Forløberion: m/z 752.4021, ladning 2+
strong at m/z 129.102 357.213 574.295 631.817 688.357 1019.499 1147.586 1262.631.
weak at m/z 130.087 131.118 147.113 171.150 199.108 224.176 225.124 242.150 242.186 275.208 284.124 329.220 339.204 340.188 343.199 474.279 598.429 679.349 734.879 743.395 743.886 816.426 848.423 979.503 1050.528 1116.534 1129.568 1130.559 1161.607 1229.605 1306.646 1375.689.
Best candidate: KLDPAYQVDRGNK
Est. probability: 99%
Calculated mass: 1502.7841 Da
Bonds covered: 9 of 12
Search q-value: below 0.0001
Source protein: Myosin-binding protein C, fast-type (Mybpc2, Q5XKE0)
Residues: 256-268
Residues the ladder does not order: V8-D9, R10-N12
Ion assignments: 147.11 is y1, 474.28 is y4, 979.50 is y8, 1050.53 is y9, 1147.59 is y10, 574.30 is y10²⁺, 1262.63 is y11, 631.82 is y11²⁺, 1375.69 is y12, 242.19 is b2, 357.21 is b3, 688.36 is b6, 816.43 is b7, 679.35 is b12²⁺, 129.10 is y1-H2O, 130.09 is y1-NH3, 1129.57 is y10-H2O, 1130.56 is y10-NH3, 224.18 is b2-H2O, 339.20 is b3-H2O, 340.19 is b3-NH3, 329.22 is a3, 743.40 is precursor-H2O²⁺, 743.89 is precursor-NH3²⁺, 284.12 is DPA internal
Probable co-eluting peptide: LQTC[Carbamidomethyl]C[Carbamidomethyl]DKPLLKK, charge 2, m/z 752.40; its peaks: 242.15 is b2, 275.21 is y2, 343.20 is b3, 598.43 is y5, 1161.61 is y9, 1229.61 is b10

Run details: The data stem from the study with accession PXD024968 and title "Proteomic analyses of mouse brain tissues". Source organism: Mus musculus. Peptides were produced with trypsin as the protease. The peptide ions were fragmented by HCD; the mass spectrometer was Q Exactive HF.